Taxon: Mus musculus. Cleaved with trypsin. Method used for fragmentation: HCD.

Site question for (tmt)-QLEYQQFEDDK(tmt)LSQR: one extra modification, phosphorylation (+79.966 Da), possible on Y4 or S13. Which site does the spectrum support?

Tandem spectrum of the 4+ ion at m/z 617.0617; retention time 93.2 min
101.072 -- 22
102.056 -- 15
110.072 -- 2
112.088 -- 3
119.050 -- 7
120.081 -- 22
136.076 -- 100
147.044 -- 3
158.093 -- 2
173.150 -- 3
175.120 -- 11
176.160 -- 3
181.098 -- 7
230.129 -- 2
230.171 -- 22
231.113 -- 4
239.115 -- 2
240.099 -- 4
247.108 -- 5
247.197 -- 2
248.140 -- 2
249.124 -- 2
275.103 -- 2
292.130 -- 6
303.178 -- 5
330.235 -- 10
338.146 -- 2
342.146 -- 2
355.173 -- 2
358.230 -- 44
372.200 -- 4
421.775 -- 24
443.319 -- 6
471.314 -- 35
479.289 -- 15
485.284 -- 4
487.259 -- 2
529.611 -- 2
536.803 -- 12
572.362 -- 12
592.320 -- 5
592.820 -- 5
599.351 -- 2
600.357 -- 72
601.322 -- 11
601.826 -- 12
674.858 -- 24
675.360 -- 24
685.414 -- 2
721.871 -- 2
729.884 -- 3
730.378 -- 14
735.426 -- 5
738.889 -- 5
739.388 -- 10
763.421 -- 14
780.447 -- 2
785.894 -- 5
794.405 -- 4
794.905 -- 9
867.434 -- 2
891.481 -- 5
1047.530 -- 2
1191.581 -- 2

The modification resides on S13; written in full, (tmt)-QLEYQQFEDDK(tmt)LS(ph)QR. The fragment evidence, b4 at 763.421 and b5 at 891.481, agrees with S13 but not with Y4.

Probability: 0.99
What each peak is: 136.076 (immonium Y) | 600.357 (b3) | 358.230 (b1) | 471.314 (b2) | 421.775 (y5-H3PO4^2+) | 675.360 (y9-H3PO4^2+ M+1) | 674.858 (y9-H3PO4^2+) | 120.081 (immonium F) | 230.171 (whole tag) | 101.072 (immonium Q) | 479.289 (y6-H3PO4^2+) | 102.056 (immonium E) | 763.421 (b4) | 601.826 (y8-H3PO4^2+ M+1) | 536.803 (y7-H3PO4^2+) | 572.362 (a3) | 601.322 (y8-H3PO4^2+) | 175.120 (y1) | 330.235 (a1) | 443.319 (a2) | 292.130 (int. YQ) | 738.889 (y10-H3PO4^2+) | 735.426 (a4) | 303.178 (y2) | 891.481 (b5) | 372.200 (y3-H3PO4) | 485.284 (y4-H3PO4) | 112.088 (immonium R-NH3) | 158.093 (y1-NH3)